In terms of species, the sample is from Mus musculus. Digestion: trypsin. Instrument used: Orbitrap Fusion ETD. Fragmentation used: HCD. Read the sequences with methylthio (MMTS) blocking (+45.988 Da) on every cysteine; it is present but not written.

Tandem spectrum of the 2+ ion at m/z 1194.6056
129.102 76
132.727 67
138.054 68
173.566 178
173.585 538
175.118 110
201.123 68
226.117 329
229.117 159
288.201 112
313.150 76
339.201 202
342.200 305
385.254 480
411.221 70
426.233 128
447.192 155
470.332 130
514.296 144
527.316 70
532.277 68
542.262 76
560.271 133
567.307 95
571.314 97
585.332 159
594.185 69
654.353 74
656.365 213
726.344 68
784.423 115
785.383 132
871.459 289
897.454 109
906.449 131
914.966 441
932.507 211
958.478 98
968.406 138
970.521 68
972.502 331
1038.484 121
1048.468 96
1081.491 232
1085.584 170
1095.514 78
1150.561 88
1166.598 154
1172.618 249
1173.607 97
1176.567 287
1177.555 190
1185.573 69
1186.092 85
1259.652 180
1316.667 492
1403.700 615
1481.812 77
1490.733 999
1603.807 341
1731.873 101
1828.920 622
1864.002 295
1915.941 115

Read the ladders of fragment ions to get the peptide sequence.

Given a precursor m/z of 1194.6056 and a charge of 2+, the neutral mass equals 2387.197 Da.

For the y series, read from the C-terminus and start from water plus a proton (19.018):
y1 175.118: +156.100 = R
y2 288.201: +113.083 = L/I
y3 385.254: +97.053 = P
y4 514.296: +129.042 = E
y5 585.332: +71.036 = A
y6 656.365: +71.033 = A
y7 784.423: +128.058 = Q
y8 871.459: +87.036 = S
y9 972.502: +101.043 = T
y10 1085.584: +113.082 = L/I
y11 1172.618: +87.034 = S
y12 1259.652: +87.034 = S
y13 1316.667: +57.015 = G
y14 1403.700: +87.033 = S
y15 1490.733: +87.033 = S
y16 1603.807: +113.074 = L/I
y17 1731.873: +128.066 = Q
y18 1828.920: +97.047 = P
y19 1915.941: +87.021 = S
Whole peptide (MH+) minus the last y ion: 472.26 = a stretch that the mass alone does not identify

b series, N-terminal residue first, counted from a proton (1.007):
b2 229.117: +228.110 = a gap that fits D + L/I, or E + V, or M + P (order open)
b3 342.200: +113.083 = L/I
b5 560.271: +218.071 = a gap that fits A + M(+15.99), or M + S (order open)
b7 785.383: +225.112 = a gap that fits P + Q (order open)

The complement of y 1915.941 lies 131.07 from b 342.200: M

Sequence with mass gaps: {228.110}LMSPQLSSGSSLTSQAAEPLR. L is written for L/I.

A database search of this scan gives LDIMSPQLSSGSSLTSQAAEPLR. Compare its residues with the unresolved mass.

Gap 228.110 -> LD (228.111)
Calculated mass 2387.200 Da; observed 2387.197 Da.

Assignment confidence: very high, 99%
Assigned peaks:
1490.73  y15
1828.92  y18
1403.70  y14
1316.67  y13
385.25  y3
914.97  y18++
1603.81  y16
972.50  y9
226.12  internal PQ
342.20  b3
871.46  y8
1172.62  y11
656.37  y6
339.20  internal PQL
1259.65  y12
1085.58  y10
585.33  y5
229.12  b2
514.30  y4
560.27  b5
785.38  b7
906.45  y18-NH3++
426.23  internal SPQL
784.42  y7
1915.94  y19
288.20  y2
175.12  y1
1731.87  y17
958.48  y19++
1186.09  parent-NH3++
313.15  internal SPQ
542.26  b5-H2O
411.22  internal AEPL
1185.57  parent-H2O++
532.28  a5
201.12  a2